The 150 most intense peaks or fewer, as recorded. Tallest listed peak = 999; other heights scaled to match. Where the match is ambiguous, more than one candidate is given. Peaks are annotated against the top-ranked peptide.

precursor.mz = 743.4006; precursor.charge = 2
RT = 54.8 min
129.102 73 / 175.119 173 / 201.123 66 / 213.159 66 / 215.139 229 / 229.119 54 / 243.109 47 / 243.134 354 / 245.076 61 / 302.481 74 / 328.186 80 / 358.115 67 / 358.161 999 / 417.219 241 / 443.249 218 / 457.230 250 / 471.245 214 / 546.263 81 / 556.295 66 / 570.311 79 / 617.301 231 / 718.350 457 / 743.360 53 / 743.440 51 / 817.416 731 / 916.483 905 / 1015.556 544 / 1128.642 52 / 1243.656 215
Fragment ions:
- y1, 175.119
- y4, 417.219
- y5, 546.263
- y6, 617.301
- y7, 718.350
- y8, 817.416
- y9, 916.483
- y10, 1015.556
- y11, 1128.642
- y12, 1243.656
- b2, 243.134
- b3, 358.161
- b4, 471.245
- b5, 570.311
- a2, 215.139
- a4, 443.249
- int. VT, 201.123
- int. IV, 213.159
- int. DI, 229.119
- int. GGQ, 243.109
- int. ED, 245.076
- int. DIV, 328.186
- int. EDIV, 457.230
Match: IEDIVVVTAEGGQR (confidence 0.99)
Modified residues: none
Monoisotopic mass: 1484.7835 Da
Matched intensity: 94%
Backbone bonds with an ion: 10 of 13
Measured neutral mass: 1484.787 Da
Residues whose order the peaks leave open: I1-E2, G11-Q13

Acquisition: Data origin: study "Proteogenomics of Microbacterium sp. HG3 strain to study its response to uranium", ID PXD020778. The origin of the sample is Microbacterium sp. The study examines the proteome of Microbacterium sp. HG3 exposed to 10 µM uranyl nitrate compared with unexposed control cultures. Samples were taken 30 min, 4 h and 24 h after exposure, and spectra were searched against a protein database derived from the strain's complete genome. The sample: strain: HG3. The proteins were cleaved with trypsin. Which instrument? Q Exactive HF.